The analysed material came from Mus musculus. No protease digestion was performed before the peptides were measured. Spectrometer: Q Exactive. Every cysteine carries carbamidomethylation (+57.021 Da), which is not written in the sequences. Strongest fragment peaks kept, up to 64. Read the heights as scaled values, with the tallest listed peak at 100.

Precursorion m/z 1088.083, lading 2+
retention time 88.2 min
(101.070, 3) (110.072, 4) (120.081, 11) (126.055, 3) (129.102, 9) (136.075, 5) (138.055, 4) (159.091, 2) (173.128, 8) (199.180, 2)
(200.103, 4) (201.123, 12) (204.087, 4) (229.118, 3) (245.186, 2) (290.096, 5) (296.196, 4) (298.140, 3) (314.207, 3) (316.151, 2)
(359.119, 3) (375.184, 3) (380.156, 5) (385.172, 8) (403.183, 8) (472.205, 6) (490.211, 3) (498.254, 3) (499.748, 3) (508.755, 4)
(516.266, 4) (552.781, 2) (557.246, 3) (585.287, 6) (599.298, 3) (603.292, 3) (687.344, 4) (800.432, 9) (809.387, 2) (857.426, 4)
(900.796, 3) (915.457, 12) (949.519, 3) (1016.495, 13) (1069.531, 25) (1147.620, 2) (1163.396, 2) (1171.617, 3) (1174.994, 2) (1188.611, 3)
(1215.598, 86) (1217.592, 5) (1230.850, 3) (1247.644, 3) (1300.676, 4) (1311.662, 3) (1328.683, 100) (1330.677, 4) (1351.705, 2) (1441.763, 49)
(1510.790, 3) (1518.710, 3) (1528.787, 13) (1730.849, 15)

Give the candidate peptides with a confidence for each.
[Acetyl]-AEHPPLLDTAQILSSDISLL
Est. probability: 99%
Could also be: nothing close

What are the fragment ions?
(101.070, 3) [imm(Q)] (110.072, 4) [imm(H)] (120.081, 11) [n/a] (126.055, 3) [n/a] (129.102, 9) [n/a] (136.075, 5) [n/a] (138.055, 4) [n/a] (159.091, 2) [n/a] (173.128, 8) [internal-LS-CO] (199.180, 2) [n/a]
(200.103, 4) [internal-AQ] (201.123, 12) [internal-LS] (204.087, 4) [n/a] (229.118, 3) [internal-LD] (245.186, 2) [y2] (290.096, 5) [internal-SSD] (296.196, 4) [n/a] (298.140, 3) [internal-SDI-H2O] (314.207, 3) [y3-H2O] (316.151, 2) [internal-SDI]
(359.119, 3) [n/a] (375.184, 3) [n/a] (380.156, 5) [b3] (385.172, 8) [n/a] (403.183, 8) [internal-LSSD] (472.205, 6) [n/a] (490.211, 3) [n/a] (498.254, 3) [n/a] (499.748, 3) [n/a] (508.755, 4) [n/a]
(516.266, 4) [n/a] (552.781, 2) [n/a] (557.246, 3) [n/a] (585.287, 6) [n/a] (599.298, 3) [b11-H2O++] (603.292, 3) [n/a] (687.344, 4) [b6] (800.432, 9) [b7] (809.387, 2) [n/a] (857.426, 4) [b16-NH3++]
(900.796, 3) [n/a] (915.457, 12) [b8] (949.519, 3) [n/a] (1016.495, 13) [b9] (1069.531, 25) [b10-H2O] (1147.620, 2) [n/a] (1163.396, 2) [n/a] (1171.617, 3) [n/a] (1174.994, 2) [n/a] (1188.611, 3) [n/a]
(1215.598, 86) [b11] (1217.592, 5) [n/a] (1230.850, 3) [n/a] (1247.644, 3) [n/a] (1300.676, 4) [n/a] (1311.662, 3) [b12-NH3] (1328.683, 100) [b12] (1330.677, 4) [n/a] (1351.705, 2) [n/a] (1441.763, 49) [b13]
(1510.790, 3) [b14-H2O] (1518.710, 3) [n/a] (1528.787, 13) [b14] (1730.849, 15) [b16]

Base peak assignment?
It is b12 at m/z 1328.683: the first 12 residues (AEHPPLLDTAQI), charge 1+.